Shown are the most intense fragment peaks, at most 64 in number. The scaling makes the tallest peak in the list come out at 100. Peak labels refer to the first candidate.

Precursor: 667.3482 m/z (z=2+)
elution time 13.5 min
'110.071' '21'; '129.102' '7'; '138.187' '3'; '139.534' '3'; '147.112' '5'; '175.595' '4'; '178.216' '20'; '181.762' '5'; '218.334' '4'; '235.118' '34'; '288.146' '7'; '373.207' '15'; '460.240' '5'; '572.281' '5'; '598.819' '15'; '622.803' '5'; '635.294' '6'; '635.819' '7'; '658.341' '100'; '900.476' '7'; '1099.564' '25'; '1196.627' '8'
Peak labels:
147.112 → y1 +K
373.207 → y3 +PE
460.240 → y4 +S
900.476 → y8
1099.564 → y10 +AQ
1196.627 → y11 +P
598.819 → y11^2
235.118 → b2 +HP
129.102 → y1-H2O
288.146 → b3-H2O
658.341 → precursor-H2O^2
110.071 → immonium H
Interpretation: HPAQAQLQSPEK
Confidence: 0.99
Other contenders: none
Modifications: none
Bond coverage: 6 of 11
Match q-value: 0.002
Residues whose order the peaks leave open: A3-Q4, A5-Q8, P10-E11

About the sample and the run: The sample: run type: standard; material: synthetic tryptic peptide pool. Fragmentation by HCD; spectra measured on Orbitrap Fusion ETD. Origin: chemical peptide synthesis.